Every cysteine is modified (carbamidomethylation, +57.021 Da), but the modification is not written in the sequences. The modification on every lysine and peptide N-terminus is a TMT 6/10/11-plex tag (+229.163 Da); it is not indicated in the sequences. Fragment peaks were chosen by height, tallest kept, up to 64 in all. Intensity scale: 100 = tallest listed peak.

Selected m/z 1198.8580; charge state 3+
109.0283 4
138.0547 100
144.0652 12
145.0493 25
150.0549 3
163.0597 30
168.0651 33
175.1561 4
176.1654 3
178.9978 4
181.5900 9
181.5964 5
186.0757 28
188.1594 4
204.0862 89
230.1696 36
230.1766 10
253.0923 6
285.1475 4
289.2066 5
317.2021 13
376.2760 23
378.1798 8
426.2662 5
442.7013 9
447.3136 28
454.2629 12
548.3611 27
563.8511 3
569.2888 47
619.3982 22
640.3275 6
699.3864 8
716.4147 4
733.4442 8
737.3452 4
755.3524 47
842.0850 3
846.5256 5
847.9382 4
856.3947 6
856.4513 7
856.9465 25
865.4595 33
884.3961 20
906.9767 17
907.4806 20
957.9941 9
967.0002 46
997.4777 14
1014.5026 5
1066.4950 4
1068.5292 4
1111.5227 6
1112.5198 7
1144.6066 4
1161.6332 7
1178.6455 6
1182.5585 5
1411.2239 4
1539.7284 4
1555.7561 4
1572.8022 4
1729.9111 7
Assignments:
y1: 376.2760
y2: 447.3136
y3: 548.3611
y4: 619.3982
y5: 733.4442
y6: 846.5256
y9: 1161.6332
b1: 317.2021
b2: 454.2629
b3: 569.2888
b3++: 285.1475
b4: 640.3275
b5: 755.3524
b5++: 378.1798
b6: 884.3961
b6++: 442.7013
b7: 997.4777
b8: 1111.5227
b9: 1182.5585
y5-NH3: 716.4147
y9-NH3: 1144.6066
b5-H2O: 737.3452
a1: 289.2066
a2: 426.2662
a6: 856.3947
HexNAc fragment: 138.0547
HexNAc fragment: 144.0652
HexNAc-2H2O: 168.0651
HexNAc-H2O: 186.0757
HexNAc: 204.0862
Y0++: 865.4595
Y1++: 967.0002
Y0: 1729.9111
internal HD: 253.0923
whole tag: 230.1696
b8 13C: 1112.5198
Peptide call: SHDADELN(HexNAc2Hex9)ATAK, 90%
Monoisotopic mass: 3593.5390 Da; Bonds covered: 11 of 11; Precursor neutral mass: 3593.552 Da

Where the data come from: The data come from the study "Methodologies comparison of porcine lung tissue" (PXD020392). The sample analysed here came from Sus scrofa domesticus. Sample conditions: material: lung tissue; tmt mix: control and hydrogen sulfide inhalation lung samples; fraction: fraction 4. Proteins were proteolysed with trypsin. Instrument: Orbitrap Fusion Lumos, HCD.